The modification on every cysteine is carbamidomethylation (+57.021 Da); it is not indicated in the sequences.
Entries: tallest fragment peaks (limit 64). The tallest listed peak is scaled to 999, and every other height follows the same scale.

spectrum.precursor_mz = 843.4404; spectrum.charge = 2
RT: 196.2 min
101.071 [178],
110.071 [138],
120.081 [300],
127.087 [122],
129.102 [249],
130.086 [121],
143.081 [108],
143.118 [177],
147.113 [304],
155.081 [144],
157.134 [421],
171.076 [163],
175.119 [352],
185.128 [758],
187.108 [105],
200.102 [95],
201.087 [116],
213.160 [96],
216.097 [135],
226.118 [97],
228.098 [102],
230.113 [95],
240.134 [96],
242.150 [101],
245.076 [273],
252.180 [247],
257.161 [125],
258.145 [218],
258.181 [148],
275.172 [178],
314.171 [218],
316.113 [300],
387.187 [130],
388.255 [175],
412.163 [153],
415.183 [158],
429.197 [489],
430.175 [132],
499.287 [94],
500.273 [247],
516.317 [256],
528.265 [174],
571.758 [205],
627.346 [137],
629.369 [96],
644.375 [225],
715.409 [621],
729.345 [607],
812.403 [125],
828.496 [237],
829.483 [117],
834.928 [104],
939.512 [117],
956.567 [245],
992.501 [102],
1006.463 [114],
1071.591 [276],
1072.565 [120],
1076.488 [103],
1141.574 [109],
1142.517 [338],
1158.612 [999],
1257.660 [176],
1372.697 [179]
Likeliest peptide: LAEDVSDQLAQQLQK 99%
Mods: none; Error: +1.8 ppm; Matched intensity: 61%; Precursor neutral mass: 1684.866 Da; Order not fixed by the main ion series: L1-A2, D7-Q8
Fragment annotation: 101.071 (Q immonium); 129.102 (y1-H2O); 130.086 (y1-NH3); 147.113 (y1); 157.134 (a2); 185.128 (b2); 187.108 (int. VS); 200.102 (int. AQ); 201.087 (int. AE); 242.150 (int. QL); 245.076 (int. ED); 257.161 (y2-H2O); 258.145 (y2-NH3); 275.172 (y2); 314.171 (b3); 316.113 (int. AED); 388.255 (y3); 415.183 (int. AEDV); 429.197 (b4); 499.287 (y4-NH3); 500.273 (a5); 516.317 (y4); 528.265 (b5); 627.346 (y5-NH3); 644.375 (y5); 715.409 (y6); 828.496 (y7); 834.928 (parent-NH3++); 939.512 (y8-NH3); 1071.591 (y9); 1141.574 (y10-NH3); 1158.612 (y10); 1372.697 (y12)

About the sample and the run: Biological source: Homo sapiens. The protein sample was treated with trypsin for digestion. Fragmentation = HCD.